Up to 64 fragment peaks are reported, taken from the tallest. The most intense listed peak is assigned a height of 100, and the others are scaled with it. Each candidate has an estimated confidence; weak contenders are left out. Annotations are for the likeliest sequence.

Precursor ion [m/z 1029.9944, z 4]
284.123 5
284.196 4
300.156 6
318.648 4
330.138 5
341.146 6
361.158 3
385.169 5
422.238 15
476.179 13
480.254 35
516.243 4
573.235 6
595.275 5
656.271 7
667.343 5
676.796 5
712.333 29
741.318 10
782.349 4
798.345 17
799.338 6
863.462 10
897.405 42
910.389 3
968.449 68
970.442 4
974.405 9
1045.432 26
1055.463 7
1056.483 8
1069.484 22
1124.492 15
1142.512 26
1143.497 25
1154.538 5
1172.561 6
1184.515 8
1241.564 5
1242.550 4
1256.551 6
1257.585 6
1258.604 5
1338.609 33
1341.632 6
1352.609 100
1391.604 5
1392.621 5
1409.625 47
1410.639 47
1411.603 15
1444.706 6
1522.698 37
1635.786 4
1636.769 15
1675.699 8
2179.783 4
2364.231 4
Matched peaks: int. PAD 284.123, int. AVI 284.196, int. GPAD 341.146, b3 361.158, int. PADT 385.169, int. PPAGV 422.238, b4 476.179, y4 480.254, b5 573.235, y5 595.275, y12++ 676.796, b7 741.318, b8 798.345, b9 897.405, y8 968.449, b11 1055.463, y9 1069.484, b12-H2O 1124.492, b12 1142.512, y10 1184.515, b14 1338.609, y24++ 1341.632, y12 1352.609, y13-H2O 1391.604, y13-NH3 1392.621, y13 1409.625, y13 isotope 1410.639, y14 1522.698, y15 1635.786
Peptide call: MQTDPPAGVSASPVPDNVM[Oxidation]TWNAVIIGPADTPFEDGTFR
Estimated confidence: fairly high
Modified residues: oxidation on M19
Precursor mass error: +5.8 ppm
Share of listed intensity explained: 71%
Backbone bonds with an ion: 19 of 38
Neutral mass: 4115.948 Da
Order not fixed by the main ion series: M1-T3, P6-A7, S10-A11, P13-V14, D16-V24, P28-A29, P32-E34, G36-R39

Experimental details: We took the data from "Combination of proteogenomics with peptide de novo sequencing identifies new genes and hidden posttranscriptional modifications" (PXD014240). The sample is from Sordaria macrospora. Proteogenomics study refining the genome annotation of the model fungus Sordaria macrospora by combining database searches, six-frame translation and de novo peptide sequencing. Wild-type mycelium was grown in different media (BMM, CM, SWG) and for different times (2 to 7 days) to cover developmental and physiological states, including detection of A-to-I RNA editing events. Enzymatic digestion was performed using trypsin.